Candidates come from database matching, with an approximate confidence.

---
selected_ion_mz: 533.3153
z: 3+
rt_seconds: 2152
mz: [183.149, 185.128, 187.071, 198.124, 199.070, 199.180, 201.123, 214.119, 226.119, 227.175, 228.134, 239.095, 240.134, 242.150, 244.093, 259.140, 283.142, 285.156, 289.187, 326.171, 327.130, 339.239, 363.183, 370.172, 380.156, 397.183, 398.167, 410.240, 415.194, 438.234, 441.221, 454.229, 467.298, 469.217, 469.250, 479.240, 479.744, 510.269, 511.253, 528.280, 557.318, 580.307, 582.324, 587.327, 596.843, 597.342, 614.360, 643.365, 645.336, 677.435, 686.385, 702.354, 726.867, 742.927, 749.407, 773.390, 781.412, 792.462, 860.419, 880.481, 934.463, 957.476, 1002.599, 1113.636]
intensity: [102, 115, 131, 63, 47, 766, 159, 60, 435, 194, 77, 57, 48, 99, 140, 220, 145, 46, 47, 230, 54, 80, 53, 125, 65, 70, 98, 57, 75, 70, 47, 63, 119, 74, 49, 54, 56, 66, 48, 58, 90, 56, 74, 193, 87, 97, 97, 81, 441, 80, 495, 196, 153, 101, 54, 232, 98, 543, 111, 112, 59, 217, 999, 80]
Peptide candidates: no peptide assigned
Measured neutral mass: 1596.924 Da

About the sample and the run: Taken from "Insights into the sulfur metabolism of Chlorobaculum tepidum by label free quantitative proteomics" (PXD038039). Sample source (organism): Chlorobaculum tepidum TLS. Sample conditions: material: extracellular sulfur globules; time: 20 hours post incubation. Peptides were generated by digestion with trypsin. Method used for fragmentation: HCD.